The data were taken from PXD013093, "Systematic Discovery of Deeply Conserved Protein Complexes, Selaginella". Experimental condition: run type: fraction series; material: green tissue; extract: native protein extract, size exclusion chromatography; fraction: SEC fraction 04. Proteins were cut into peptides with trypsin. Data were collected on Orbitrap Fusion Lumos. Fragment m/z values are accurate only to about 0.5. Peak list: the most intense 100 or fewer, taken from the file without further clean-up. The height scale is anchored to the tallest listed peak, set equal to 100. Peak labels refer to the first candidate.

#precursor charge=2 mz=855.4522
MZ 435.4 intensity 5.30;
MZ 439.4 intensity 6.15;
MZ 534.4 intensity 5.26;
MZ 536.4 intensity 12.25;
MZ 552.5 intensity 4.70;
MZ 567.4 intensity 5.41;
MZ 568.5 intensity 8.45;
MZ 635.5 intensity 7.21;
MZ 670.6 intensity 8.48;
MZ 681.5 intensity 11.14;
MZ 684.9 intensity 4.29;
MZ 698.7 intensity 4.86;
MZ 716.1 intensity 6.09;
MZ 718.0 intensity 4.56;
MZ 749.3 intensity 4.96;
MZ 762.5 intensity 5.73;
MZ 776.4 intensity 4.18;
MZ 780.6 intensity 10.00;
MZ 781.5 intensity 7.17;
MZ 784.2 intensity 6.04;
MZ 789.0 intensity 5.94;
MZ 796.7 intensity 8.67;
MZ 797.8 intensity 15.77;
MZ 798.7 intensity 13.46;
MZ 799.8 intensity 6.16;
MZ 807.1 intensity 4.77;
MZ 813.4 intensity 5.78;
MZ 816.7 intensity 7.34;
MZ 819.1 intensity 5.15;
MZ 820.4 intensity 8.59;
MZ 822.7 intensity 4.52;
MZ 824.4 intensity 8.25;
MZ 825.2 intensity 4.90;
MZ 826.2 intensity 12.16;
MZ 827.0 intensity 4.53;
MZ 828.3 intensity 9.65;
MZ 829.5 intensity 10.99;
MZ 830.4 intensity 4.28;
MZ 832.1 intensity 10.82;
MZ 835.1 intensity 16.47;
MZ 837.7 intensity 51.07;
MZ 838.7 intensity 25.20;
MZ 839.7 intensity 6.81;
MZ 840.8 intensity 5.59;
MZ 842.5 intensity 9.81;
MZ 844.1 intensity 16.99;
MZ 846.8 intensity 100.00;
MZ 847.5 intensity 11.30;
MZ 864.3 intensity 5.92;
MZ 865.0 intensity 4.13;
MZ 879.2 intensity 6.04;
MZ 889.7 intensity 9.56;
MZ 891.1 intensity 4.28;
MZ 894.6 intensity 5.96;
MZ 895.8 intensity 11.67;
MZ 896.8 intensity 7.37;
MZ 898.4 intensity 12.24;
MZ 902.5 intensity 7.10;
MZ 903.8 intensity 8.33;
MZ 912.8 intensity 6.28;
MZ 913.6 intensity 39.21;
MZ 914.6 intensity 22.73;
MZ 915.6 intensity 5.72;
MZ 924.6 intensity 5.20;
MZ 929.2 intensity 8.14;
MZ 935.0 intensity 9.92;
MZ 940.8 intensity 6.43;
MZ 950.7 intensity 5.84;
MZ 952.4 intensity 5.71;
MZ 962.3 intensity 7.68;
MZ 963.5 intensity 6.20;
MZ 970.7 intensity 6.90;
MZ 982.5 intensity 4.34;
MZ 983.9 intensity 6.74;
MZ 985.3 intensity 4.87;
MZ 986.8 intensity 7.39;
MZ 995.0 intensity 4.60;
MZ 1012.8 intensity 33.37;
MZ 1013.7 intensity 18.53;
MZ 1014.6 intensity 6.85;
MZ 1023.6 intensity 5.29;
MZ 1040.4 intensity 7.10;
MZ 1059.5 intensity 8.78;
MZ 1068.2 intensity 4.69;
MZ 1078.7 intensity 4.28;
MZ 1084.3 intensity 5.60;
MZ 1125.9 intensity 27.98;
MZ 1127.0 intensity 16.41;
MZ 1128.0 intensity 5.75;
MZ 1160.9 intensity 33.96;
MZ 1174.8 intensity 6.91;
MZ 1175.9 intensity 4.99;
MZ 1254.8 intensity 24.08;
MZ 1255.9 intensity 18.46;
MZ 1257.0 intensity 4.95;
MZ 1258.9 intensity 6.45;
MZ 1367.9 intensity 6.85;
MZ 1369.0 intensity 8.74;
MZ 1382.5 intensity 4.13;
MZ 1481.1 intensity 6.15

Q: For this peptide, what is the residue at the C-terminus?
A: K, lysine.

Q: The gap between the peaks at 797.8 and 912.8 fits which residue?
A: That is a gap of 115.0, so it matches aspartate (D) (residue mass 115.0).

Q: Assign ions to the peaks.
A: 435.4 y5, 536.4 y6 +T, 635.5 y7 +V, 913.6 y9 +DY, 1012.8 y10 +V, 1125.9 y11 +L, 1254.8 y12 +E, 1367.9 y13 +L, 1481.1 y14 +L, 698.7 b6, 797.8 b7 +V, 912.8 b8 +D, 1174.8 b10 +YV, 439.4 b4-NH3, 567.4 b5-H2O, 568.5 b5-NH3, 681.5 b6-NH3, 1258.9 b11-NH3, 670.6 a6, 780.6 b7-NH3 or y8-H2O, 895.8 b8-NH3 or y9-H2O, 846.8 parent-H2O 2+, 914.6 y9 13C, 1013.7 y10 13C, 1127.0 y11 13C, 1175.9 b10 13C, 1255.9 y12 13C

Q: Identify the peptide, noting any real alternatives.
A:
  QTLLELVDYVTSGSGK - 99%

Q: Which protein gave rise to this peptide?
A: Serine/threonine protein phosphatase 2A regulatory subunit (SELMODRAFT_171686, D8RI58), residues 78 to 93 (other genes whose proteins hold it: 1).

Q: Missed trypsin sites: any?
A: Missed sites: 0.